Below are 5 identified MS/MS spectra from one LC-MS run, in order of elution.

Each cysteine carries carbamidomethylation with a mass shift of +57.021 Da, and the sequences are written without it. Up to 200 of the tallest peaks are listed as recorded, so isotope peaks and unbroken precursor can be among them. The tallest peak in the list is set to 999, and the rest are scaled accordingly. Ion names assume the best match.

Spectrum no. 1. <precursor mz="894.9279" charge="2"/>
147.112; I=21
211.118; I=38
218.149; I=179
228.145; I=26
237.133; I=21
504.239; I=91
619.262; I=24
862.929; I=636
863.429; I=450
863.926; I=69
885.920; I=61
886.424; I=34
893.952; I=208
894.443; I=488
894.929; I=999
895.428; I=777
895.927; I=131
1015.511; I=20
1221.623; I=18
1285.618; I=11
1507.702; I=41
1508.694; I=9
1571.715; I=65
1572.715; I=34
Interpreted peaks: 147.112 (y1 +K) | 218.149 (y2 +A) | 504.239 (y6) | 619.262 (y7 +D) | 228.145 (b2 +AR) | 1285.618 (b12) | 1571.715 (b16) | 211.118 (b2-NH3) | 1221.623 (b12-CH4SO) | 1507.702 (b16-CH4SO) | 862.929 (p-CH4SO^2+) | 885.920 (p-H2O^2+) | 894.929 (p^2+) | 863.429 (p-CH4SO^2+ iso1) | 863.926 (p-CH4SO^2+ iso2) | 886.424 (p-H2O^2+ iso1) | 895.428 (p^2+ iso1) | 895.927 (p^2+ iso2) | 1508.694 (b16-CH4SO iso1) | 1572.715 (b16 iso1)
Putative peptide: ARPVGVLNM[Oxidation]TDDGGGDAK (confidence 90%)

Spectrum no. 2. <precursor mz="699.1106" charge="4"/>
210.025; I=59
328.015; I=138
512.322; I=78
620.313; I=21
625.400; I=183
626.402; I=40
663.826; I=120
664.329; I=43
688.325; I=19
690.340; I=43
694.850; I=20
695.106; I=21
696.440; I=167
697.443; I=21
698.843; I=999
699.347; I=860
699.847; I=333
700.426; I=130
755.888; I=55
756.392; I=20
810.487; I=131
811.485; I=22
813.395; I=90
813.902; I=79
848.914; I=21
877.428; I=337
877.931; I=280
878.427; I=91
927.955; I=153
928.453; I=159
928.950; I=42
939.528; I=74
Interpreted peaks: 688.325 (y6) | 620.313 (y12^2+) | 663.826 (y13^2+ +S) | 755.888 (y15^2+ +AI) | 813.395 (y16^2+ +D) | 848.914 (y17^2+ +A) | 877.428 (y18^2+ +G) | 927.955 (y19^2+ +T) | 512.322 (b4) | 625.400 (b5 +I) | 696.440 (b6 +A) | 810.487 (b7 +N) | 939.528 (b8 +E) | 694.850 (p-NH3^4+) | 626.402 (b5 iso1) | 664.329 (y13^2+ iso1) | 695.106 (p-NH3^4+ iso1) | 697.443 (b6 iso1) | 756.392 (y15^2+ iso1) | 811.485 (b7 iso1) | 813.902 (y16^2+ iso1) | 877.931 (y18^2+ iso1) | 878.427 (y18^2+ iso2) | 928.453 (y19^2+ iso1) | 928.950 (y19^2+ iso2)
Putative peptide: RLIEIANETGADAISHGATGKGNDQVR (confidence 90%)

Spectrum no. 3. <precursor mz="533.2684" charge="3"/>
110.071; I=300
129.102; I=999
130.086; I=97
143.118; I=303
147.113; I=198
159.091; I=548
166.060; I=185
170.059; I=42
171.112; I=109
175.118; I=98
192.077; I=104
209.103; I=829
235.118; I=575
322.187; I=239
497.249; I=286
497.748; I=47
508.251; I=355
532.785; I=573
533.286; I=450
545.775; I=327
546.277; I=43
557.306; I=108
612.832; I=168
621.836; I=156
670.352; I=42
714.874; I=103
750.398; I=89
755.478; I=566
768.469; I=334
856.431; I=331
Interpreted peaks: 147.113 (y1 +K) | 670.352 (y6) | 856.431 (y7 +W) | 497.249 (y8^2+ +H) | 545.775 (y9^2+ +P) | 209.103 (b2 +AH) | 322.187 (b3 +L) | 508.251 (b5 +AD) | 129.102 (y1-H2O) | 130.086 (y1-NH3) | 235.118 (internal PH) | 110.071 (imm. H) | 159.091 (imm. W) | 497.748 (y8^2+ iso1) | 546.277 (y9^2+ iso1)
Putative peptide: AHLADPHWAYFAAK (confidence 99%)

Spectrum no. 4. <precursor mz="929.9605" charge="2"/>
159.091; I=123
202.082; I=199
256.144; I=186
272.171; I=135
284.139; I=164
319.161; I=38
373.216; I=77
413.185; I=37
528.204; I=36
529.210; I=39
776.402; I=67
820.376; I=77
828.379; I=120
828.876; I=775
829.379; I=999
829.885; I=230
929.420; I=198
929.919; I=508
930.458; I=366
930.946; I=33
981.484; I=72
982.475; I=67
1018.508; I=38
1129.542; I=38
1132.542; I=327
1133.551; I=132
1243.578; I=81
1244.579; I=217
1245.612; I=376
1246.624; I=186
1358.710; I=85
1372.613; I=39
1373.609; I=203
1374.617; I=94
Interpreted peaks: 272.171 (y2 +PR) | 373.216 (y3 +T) | 776.402 (y7) | 1018.508 (y9 +NQ) | 1132.542 (y10 +N) | 1245.612 (y11 +L) | 1358.710 (y12 +L) | 159.091 (imm. W) | 1133.551 (y10 iso1) | 1246.624 (y11 iso1)
Putative peptide: WGDAALLNNQGQAFTPR (confidence 90%)

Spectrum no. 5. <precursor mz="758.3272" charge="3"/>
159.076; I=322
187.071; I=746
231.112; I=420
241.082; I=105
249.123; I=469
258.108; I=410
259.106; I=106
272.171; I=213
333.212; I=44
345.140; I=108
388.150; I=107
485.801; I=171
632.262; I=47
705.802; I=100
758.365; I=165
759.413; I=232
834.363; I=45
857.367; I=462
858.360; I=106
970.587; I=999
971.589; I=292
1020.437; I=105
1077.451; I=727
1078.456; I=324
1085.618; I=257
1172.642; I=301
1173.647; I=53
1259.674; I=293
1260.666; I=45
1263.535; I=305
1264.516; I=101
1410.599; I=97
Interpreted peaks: 272.171 (y2 +PR) | 857.367 (y8) | 1020.437 (y9 +Y) | 1077.451 (y10 +G) | 1263.535 (y11 +W) | 1410.599 (y12 +F) | 705.802 (y12^2+) | 259.106 (b2-H2O) | 388.150 (b3-H2O) | 249.123 (a2) | 1078.456 (y10 iso1)
Putative peptide: EFEEAGSIFWGYGGSSCHPR (confidence 90%)
Likely interfering peptide: DAASSDPLNTVLSVK (2+, m/z 758.89): 187.071 (b2) | 258.108 (b3) | 333.212 (y3) | 345.140 (b4) | 970.587 (y9) | 1085.618 (y10) | 1172.642 (y11) | 1259.674 (y12)

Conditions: Sample from Pseudomonas putida KT2440. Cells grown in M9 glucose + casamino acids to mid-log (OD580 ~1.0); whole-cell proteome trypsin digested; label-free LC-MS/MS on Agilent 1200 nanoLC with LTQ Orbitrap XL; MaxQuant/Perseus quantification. Conditions of this sample: strain: PaW85 (KT2440 isogenic); material: whole cells; genotype: rluA deletion; medium: M9 glucose + casamino acids; time: mid-log phase. The enzyme used for digestion was trypsin. The experiment used LTQ Orbitrap XL as its mass spectrometer.